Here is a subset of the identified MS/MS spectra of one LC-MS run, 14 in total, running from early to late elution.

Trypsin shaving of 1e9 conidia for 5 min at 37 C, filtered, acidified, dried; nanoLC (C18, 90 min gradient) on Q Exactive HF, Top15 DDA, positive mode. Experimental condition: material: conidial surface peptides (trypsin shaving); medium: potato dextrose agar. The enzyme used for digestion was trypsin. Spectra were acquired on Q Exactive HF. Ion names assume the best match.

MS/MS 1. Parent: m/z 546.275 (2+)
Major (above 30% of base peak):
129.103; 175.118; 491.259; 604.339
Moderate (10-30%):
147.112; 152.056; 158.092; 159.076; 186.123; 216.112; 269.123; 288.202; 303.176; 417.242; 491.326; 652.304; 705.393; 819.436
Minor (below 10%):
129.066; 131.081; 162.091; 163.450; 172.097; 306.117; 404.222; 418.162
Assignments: {"175.118": "y1 +R", "303.176": "y2 +Q", "404.222": "y3 +T", "491.259": "y4 +S", "604.339": "y5 +I", "705.393": "y6 +T", "819.436": "y7 +N", "159.076": "b2 +TG", "158.092": "y1-NH3", "131.081": "a2"}
Leading candidate: TGNNTISTQR
How sure: 0.99
Explained intensity: 44%
Observed mass: 1090.535 Da
Order not fixed by the main ion series: T1-G2

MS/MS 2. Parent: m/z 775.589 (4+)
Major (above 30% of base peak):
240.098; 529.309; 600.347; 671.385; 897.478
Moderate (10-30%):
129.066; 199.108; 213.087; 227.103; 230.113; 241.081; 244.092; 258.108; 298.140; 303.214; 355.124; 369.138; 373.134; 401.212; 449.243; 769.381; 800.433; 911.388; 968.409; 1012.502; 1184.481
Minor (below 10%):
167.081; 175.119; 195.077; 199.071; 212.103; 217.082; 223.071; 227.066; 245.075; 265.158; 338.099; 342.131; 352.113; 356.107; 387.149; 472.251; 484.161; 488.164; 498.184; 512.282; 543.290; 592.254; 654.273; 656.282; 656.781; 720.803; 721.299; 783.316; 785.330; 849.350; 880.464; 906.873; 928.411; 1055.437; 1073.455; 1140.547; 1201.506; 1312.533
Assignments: {"303.214": "y2 +RK", "529.309": "y4 +PE", "265.158": "y4 2+", "600.347": "y5 +A", "671.385": "y6 +A", "897.478": "y8 +PE", "449.243": "y8 2+", "1012.502": "y9 +D", "258.108": "b2 +QE", "928.411": "b7", "1201.506": "b10 +GSE", "512.282": "y4-NH3", "240.098": "b2-H2O", "241.081": "b2-NH3", "369.138": "b3-NH3", "498.184": "b4-NH3", "911.388": "b7-NH3", "968.409": "b8-NH3", "1055.437": "b9-NH3", "1184.481": "b10-NH3", "592.254": "b10-H2O 2+", "1312.533": "b11-NH3", "656.282": "b11-H2O 2+", "720.803": "b12-H2O 2+", "721.299": "b12-NH3 2+", "785.330": "b13-H2O 2+", "849.350": "b14-H2O 2+", "906.873": "b15-H2O 2+", "230.113": "a2", "199.071": "int SE-H2O", "199.108": "int PE-CO", "213.087": "int DP", "217.082": "int SE", "227.066": "int DE-H2O", "227.103": "int PE", "244.092": "int QD", "245.075": "int DE", "298.140": "int PEA", "342.131": "int DPE", "355.124": "int EQD-H2O", "373.134": "int EQD", "387.149": "int EQE", "488.164": "int DEQD", "656.781": "b11-H2O 2+ iso1"}
Leading candidate: QEQEREQGSEQEEQDEQDPEAAPERK
How sure: 0.90
Explained intensity: 81%
Observed mass: 3098.327 Da
Order not fixed by the main ion series: Q1-E2, Q3-Q7, G8-E10, Q11-Q17, P19-E20, P23-E24, R25-K26

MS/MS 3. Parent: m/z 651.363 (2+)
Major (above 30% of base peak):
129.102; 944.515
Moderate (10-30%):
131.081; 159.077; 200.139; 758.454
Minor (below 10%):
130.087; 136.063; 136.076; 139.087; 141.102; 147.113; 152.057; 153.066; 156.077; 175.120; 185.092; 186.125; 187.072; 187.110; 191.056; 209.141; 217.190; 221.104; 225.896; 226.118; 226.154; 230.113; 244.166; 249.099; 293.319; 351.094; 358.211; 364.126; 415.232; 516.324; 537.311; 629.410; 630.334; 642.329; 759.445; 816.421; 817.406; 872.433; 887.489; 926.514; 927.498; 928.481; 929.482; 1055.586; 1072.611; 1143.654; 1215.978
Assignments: {"147.113": "y1 +K", "516.324": "y5", "629.410": "y6 +I", "758.454": "y7 +E", "887.489": "y8 +E", "944.515": "y9 +G", "1072.611": "y10 +K", "1143.654": "y11 +A", "159.077": "b2 +SA", "230.113": "b3 +A", "358.211": "b4 +K", "415.232": "b5 +G", "129.102": "y1-H2O", "130.087": "y1-NH3", "926.514": "y9-H2O", "927.498": "y9-NH3", "1055.586": "y10-NH3", "131.081": "a2"}
Leading candidate: SAAKGEEIGRGVK
How sure: 0.99
Explained intensity: 63%
Observed mass: 1300.711 Da
Order not fixed by the main ion series: S1-A2, G9-V12

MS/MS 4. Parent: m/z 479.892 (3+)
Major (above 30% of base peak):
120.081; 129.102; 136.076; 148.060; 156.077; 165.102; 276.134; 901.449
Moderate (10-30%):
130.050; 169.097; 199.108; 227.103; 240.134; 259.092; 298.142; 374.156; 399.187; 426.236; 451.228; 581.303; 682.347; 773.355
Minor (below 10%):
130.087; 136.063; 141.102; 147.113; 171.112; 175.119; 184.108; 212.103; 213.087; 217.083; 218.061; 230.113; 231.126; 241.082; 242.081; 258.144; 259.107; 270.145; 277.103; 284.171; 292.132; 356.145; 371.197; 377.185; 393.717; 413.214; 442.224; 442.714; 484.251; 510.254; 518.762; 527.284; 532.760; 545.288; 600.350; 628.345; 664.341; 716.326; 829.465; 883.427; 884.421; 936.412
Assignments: {"148.060": "y1 +E", "277.103": "y2 +E", "374.156": "y3 +P", "393.717": "b9 2+", "901.449": "b10 +D", "451.228": "b10 2+", "532.760": "b11 2+ +Y", "130.050": "y1-H2O", "259.092": "y2-H2O", "356.145": "y3-H2O", "169.097": "b2-NH3", "884.421": "b10-NH3", "442.224": "b10-H2O 2+", "442.714": "b10-NH3 2+", "212.103": "int ATG-H2O", "230.113": "int ATG", "136.076": "imm. Y"}
Leading candidate: KGGRATGGTDYPEE
How sure: 0.90
Explained intensity: 32%
Observed mass: 1436.654 Da
Order not fixed by the main ion series: K1-T9

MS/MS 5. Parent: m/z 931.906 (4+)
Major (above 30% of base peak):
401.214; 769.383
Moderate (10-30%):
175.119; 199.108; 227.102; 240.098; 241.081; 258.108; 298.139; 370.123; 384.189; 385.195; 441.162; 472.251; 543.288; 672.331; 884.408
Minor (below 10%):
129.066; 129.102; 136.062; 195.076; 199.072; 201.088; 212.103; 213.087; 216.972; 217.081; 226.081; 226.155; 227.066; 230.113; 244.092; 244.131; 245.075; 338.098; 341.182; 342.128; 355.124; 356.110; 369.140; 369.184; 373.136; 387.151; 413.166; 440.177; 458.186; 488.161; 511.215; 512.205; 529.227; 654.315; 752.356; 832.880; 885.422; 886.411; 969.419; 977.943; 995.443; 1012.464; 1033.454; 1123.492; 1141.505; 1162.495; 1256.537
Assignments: {"175.119": "y1 +R", "401.214": "y3 +PE", "472.251": "y4 +A", "543.288": "y5 +A", "672.331": "y6 +E", "769.383": "y7 +P", "385.195": "y7 2+", "884.408": "y8 +D", "1012.464": "y9 +Q", "1141.505": "y10 +E", "1256.537": "y11 +D", "258.108": "b2 +QE", "387.151": "b3 +E", "458.186": "b4 +A", "529.227": "b5 +A", "977.943": "b17 2+", "384.189": "y3-NH3", "654.315": "y6-H2O", "752.356": "y7-NH3", "995.443": "y9-NH3", "1123.492": "y10-H2O", "240.098": "b2-H2O", "241.081": "b2-NH3", "369.140": "b3-H2O", "370.123": "b3-NH3", "440.177": "b4-H2O", "441.162": "b4-NH3", "511.215": "b5-H2O", "832.880": "b14-NH3 2+", "969.419": "b17-NH3 2+", "1033.454": "b18-NH3 2+", "1162.495": "b20-NH3 2+", "230.113": "a2", "199.072": "int SE-H2O", "199.108": "int PE-CO", "201.088": "int EA", "213.087": "int DP", "217.081": "int SE", "226.155": "int PK", "227.066": "int DE-H2O", "227.102": "int PE", "244.092": "int QD", "245.075": "int DE", "298.139": "int PEA", "342.128": "int DPE", "355.124": "int EQD-H2O", "373.136": "int EQD", "413.166": "int DPEA", "488.161": "int DEQD"}
Leading candidate: QEEAAPKQEQEREQGSEQEEQDEQDPEAAPER
How sure: 0.90
Explained intensity: 91%
Observed mass: 3723.595 Da
Order not fixed by the main ion series: Q1-E2, P6-E17, Q18-Q21, P30-E31

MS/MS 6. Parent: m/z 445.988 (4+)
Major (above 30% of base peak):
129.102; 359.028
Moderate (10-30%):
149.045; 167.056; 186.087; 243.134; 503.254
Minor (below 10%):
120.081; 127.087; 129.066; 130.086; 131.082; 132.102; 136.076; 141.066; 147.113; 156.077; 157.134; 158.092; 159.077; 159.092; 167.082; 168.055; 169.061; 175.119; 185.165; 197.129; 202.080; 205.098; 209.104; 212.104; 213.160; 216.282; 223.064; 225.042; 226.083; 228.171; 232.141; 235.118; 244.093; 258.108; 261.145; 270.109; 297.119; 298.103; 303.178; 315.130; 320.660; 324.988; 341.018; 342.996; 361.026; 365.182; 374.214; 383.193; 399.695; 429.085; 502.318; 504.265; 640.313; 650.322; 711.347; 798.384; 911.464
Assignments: {"175.119": "y1 +R", "232.141": "y2 +G", "303.178": "y3 +A", "374.214": "y4 +A", "503.254": "y5 +E", "640.313": "y6 +H", "320.660": "y6 2+", "711.347": "y7 +A", "798.384": "y8 +S", "399.695": "y8 2+", "911.464": "y9 +I", "213.160": "b2 +IV", "158.092": "y1-NH3", "185.165": "a2"}
Leading candidate: IVKQENSAISAHEAAGR
How sure: 0.99
Explained intensity: 16%
Observed mass: 1779.923 Da
Order not fixed by the main ion series: I1-V2, K3-A8

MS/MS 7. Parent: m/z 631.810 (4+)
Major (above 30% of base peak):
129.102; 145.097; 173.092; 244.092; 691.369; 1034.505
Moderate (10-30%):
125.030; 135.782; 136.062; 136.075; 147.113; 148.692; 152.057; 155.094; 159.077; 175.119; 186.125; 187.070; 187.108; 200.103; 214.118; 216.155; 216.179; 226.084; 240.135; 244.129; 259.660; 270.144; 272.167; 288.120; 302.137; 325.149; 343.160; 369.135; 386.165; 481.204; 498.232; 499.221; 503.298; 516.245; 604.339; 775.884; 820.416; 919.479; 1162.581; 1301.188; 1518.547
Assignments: {"175.119": "y1 +R", "503.298": "y4 +SIQ", "604.339": "y5 +T", "691.369": "y6 +S", "820.416": "y7 +E", "919.479": "y8 +V", "1034.505": "y9 +D", "173.092": "b2 +TA", "288.120": "b3 +D", "145.097": "a2", "386.165": "int ADAQ"}
Leading candidate: TADAQAQKEASSSSKDVESTSIQR
How sure: 0.90
Explained intensity: 34%
Observed mass: 2523.211 Da
Order not fixed by the main ion series: T1-A2, A4-K15, S21-Q23

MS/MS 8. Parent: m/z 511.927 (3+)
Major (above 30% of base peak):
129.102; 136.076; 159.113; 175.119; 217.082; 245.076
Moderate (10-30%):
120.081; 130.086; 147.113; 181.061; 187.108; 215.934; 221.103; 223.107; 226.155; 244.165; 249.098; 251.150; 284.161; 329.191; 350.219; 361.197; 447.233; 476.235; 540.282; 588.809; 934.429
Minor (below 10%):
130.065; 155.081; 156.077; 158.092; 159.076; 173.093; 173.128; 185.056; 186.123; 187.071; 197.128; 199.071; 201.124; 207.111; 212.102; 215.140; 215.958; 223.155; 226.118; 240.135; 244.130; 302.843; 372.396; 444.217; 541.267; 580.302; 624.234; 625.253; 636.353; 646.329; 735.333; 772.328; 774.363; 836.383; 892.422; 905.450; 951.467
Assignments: {"175.119": "y1 +R", "636.353": "y5", "951.467": "y8 +GEE", "476.235": "y8 2+", "540.282": "y9 2+ +K", "588.809": "y10 2+ +P", "245.076": "b2 +DE", "158.092": "y1-NH3", "934.429": "y8-NH3", "217.082": "a2", "136.076": "imm. Y"}
Leading candidate: DELPKGEEAAYRR
How sure: 0.99
Explained intensity: 34%
Observed mass: 1532.759 Da
Order not fixed by the main ion series: D1-E2, G6-E8, A9-R12

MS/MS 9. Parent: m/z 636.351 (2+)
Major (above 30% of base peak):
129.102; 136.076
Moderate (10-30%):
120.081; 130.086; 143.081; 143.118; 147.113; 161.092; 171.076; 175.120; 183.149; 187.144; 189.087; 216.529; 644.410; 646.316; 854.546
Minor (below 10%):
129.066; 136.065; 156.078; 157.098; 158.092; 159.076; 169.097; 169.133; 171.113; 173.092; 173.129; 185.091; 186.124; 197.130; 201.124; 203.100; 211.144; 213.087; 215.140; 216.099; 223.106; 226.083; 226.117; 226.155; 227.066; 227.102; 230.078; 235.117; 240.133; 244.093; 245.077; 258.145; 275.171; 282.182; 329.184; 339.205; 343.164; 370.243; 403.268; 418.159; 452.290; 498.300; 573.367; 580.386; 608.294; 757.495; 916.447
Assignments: {"147.113": "y1 +K", "275.171": "y2 +Q", "403.268": "y3 +K", "573.367": "y5 +GL", "644.410": "y6 +A", "757.495": "y7 +I", "854.546": "y8 +P", "189.087": "b2 +ST", "418.159": "b4 +ND", "129.102": "y1-H2O", "130.086": "y1-NH3", "258.145": "y2-NH3", "171.076": "b2-H2O", "161.092": "a2", "282.182": "int PIA", "339.205": "int PIAG", "370.243": "int LKQ", "452.290": "int PIAGL", "580.386": "int PIAGLK"}
Leading candidate: STNDPIAGLKQK
How sure: 0.99
Explained intensity: 44%
Observed mass: 1270.687 Da
Order not fixed by the main ion series: S1-T2, N3-D4, G8-L9

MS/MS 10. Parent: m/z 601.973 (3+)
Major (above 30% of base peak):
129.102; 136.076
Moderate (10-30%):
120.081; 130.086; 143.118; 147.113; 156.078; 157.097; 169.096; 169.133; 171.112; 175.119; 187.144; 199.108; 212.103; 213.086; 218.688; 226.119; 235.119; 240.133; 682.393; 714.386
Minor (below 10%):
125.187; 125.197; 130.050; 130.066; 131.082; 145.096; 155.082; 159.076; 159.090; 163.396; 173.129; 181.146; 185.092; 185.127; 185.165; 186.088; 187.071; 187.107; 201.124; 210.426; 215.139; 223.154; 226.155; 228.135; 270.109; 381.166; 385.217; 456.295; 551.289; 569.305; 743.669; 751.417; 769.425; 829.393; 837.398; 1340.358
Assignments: {"147.113": "y1 +K", "837.398": "y9", "385.217": "b3 +LRD", "569.305": "b5 +PS", "682.393": "b6 +L", "769.425": "b7 +S", "829.393": "b17 2+", "129.102": "y1-H2O", "130.086": "y1-NH3", "187.107": "y2-NH3", "551.289": "b5-H2O", "751.417": "b7-H2O"}
Leading candidate: LRDPSLSPTGSDTSSVGK
How sure: 0.90
Explained intensity: 30%
Observed mass: 1802.897 Da
Order not fixed by the main ion series: L1-D3, P4-S5, P8-T9, G10-G17

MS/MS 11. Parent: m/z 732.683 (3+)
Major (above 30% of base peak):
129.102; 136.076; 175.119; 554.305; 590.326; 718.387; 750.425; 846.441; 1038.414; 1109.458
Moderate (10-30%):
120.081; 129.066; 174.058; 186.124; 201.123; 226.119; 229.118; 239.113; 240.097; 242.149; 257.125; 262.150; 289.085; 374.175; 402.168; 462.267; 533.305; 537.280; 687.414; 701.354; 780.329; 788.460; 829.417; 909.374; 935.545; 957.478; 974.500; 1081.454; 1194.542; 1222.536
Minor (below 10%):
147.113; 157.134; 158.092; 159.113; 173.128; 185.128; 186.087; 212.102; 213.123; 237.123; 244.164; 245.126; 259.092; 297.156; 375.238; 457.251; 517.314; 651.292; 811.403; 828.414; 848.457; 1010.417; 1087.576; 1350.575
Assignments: {"175.119": "y1 +R", "262.150": "y2 +S", "375.238": "y3 +I", "462.267": "y4 +S", "533.305": "y5 +A", "590.326": "y6 +G", "718.387": "y7 +Q", "846.441": "y8 +Q", "974.500": "y9 +Q", "1087.576": "y10 +L", "651.292": "b5", "780.329": "b6 +E", "909.374": "b7 +E", "1038.414": "b8 +E", "1109.458": "b9 +A", "1222.536": "b10 +L", "1350.575": "b11 +Q", "158.092": "y1-NH3", "245.126": "y2-NH3", "701.354": "y7-NH3", "829.417": "y8-NH3", "957.478": "y9-NH3", "1010.417": "a8", "1081.454": "a9", "1194.542": "a10", "129.066": "int GA", "157.134": "int AL-CO", "173.128": "int SI-CO", "185.128": "int AL", "186.087": "int QG", "201.123": "int SI", "242.149": "int LQ", "257.125": "int QQ", "259.092": "int EE", "136.076": "imm. Y"}
Leading candidate: MAREYEEEALQQQGASISR
How sure: 0.99
Explained intensity: 57%
Observed mass: 2195.027 Da
Order not fixed by the main ion series: M1-Y5

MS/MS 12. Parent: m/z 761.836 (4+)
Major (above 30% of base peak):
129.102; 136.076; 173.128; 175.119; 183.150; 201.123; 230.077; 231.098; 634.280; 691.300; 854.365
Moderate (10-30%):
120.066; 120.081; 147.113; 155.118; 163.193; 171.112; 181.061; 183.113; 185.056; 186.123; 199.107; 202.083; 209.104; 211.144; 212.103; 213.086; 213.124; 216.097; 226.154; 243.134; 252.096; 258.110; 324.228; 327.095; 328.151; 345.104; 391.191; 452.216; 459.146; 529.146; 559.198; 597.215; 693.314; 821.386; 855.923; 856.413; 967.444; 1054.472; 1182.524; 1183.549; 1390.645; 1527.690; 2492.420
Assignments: {"175.119": "y1 +R", "391.191": "y3 +SE", "634.280": "y6 +GGE", "691.300": "y7 +G", "854.365": "y8 +Y", "967.444": "y9 +L", "1054.472": "y10 +S", "1182.524": "y11 +Q", "1390.645": "y13 +AH", "1527.690": "y14 +H", "201.123": "b2 +LS", "693.314": "b18 3+", "183.113": "b2-H2O", "173.128": "a2", "202.083": "int SN", "209.104": "int HA", "216.097": "int QS", "230.077": "int ND", "258.110": "int EQ", "345.104": "int DND", "459.146": "int NDND", "136.076": "imm. Y"}
Leading candidate: LSNDNDIDEQEMIHAHQSLYGGGESER
How sure: 0.90
Explained intensity: 55%
Observed mass: 3043.315 Da
Order not fixed by the main ion series: L1-S2, N3-I13, A15-H16, G22-E24, S25-E26

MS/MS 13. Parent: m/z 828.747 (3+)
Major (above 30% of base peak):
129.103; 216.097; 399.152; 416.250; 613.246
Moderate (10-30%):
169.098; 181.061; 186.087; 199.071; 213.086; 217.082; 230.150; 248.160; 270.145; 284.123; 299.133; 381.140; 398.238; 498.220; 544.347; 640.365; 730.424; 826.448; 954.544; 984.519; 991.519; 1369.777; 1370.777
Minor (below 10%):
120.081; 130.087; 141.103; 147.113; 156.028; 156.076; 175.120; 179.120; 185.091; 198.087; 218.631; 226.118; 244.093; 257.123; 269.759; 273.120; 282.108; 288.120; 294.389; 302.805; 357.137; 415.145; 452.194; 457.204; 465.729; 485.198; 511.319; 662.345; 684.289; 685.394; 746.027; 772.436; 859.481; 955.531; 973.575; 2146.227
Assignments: {"147.113": "y1 +K", "248.160": "y2 +T", "416.250": "y4 +PA", "544.347": "y5 +K", "730.424": "y6 +W", "1369.777": "y12", "685.394": "y12 2+", "991.519": "y18 2+", "216.097": "b2 +SQ", "129.103": "y1-H2O", "130.087": "y1-NH3", "230.150": "y2-H2O", "398.238": "y4-H2O", "954.544": "y8-H2O", "955.531": "y8-NH3", "198.087": "b2-H2O", "199.071": "b2-NH3", "299.133": "b3-H2O", "415.145": "b4-NH3", "485.198": "b5-H2O", "141.103": "int AP-CO", "169.098": "int AP", "185.091": "int DP-CO", "213.086": "int DP", "217.082": "int TD", "226.118": "int APG", "270.145": "int PAT", "284.123": "int DAP", "288.120": "int TDA", "399.152": "int PGED", "498.220": "int PGEDV", "613.246": "int PGEDVD", "640.365": "int PATKLE", "1370.777": "y12 iso1"}
Leading candidate: SQTDAPGEDVDPATKLEWKPATK
How sure: 0.90
Explained intensity: 73%
Observed mass: 2483.219 Da
Order not fixed by the main ion series: S1-Q2, T3-A5, P6-D11, P12-E17, P20-A21

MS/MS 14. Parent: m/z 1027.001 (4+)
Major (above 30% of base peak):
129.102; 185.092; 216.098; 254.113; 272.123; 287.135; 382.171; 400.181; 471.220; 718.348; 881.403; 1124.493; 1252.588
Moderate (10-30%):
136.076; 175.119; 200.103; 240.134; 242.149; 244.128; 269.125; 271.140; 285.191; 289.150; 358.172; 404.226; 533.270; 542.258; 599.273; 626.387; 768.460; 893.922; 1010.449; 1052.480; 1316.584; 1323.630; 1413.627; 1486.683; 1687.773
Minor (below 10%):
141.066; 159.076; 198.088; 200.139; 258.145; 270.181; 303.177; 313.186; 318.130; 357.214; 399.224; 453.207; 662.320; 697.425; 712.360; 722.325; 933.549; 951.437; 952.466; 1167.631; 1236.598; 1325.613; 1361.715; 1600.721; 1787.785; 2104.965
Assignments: {"175.119": "y1 +R", "303.177": "y3 +GA", "404.226": "y4 +T", "533.270": "y5 +E", "718.348": "y7 +GQ", "881.403": "y8 +Y", "1010.449": "y9 +E", "1124.493": "y10 +N", "1252.588": "y11 +K", "1323.630": "y12 +A", "662.320": "y12 2+", "1486.683": "y13 +Y", "1600.721": "y14 +N", "1687.773": "y15 +S", "893.922": "y16 2+ +V", "951.437": "y17 2+ +D", "1052.480": "y19 2+ +TT", "185.092": "b2 +(ac)-AA", "272.123": "b3 +S", "400.181": "b4 +Q", "471.220": "b5 +A", "542.258": "b6 +A", "599.273": "b7 +G", "712.360": "b8 +L", "1167.631": "b12", "254.113": "b3-H2O", "382.171": "b4-H2O", "453.207": "b5-H2O", "244.128": "a3", "141.066": "int AS-H2O", "159.076": "int AS", "198.088": "int SQ-H2O", "200.103": "int QA", "200.139": "int AK", "216.098": "int SQ", "240.134": "int EK-H2O", "242.149": "int AGL", "258.145": "int EK", "269.125": "int ASQ-H2O", "270.181": "int GLV", "271.140": "int QAA", "287.135": "int ASQ", "313.186": "int AAGL", "318.130": "int TTD", "357.214": "int VEK", "358.172": "int ASQA", "399.224": "int GLVE", "136.076": "imm. Y"}
Leading candidate: (ac)-AASQAAGLVEKVIGHGDNAAVTTDVSNYAKNEYGQETGAR
How sure: 0.99
Explained intensity: 86%
Observed mass: 4103.975 Da
Order not fixed by the main ion series: A1-A2, V9-V12, I13-V21, G34-Q35, G38-A39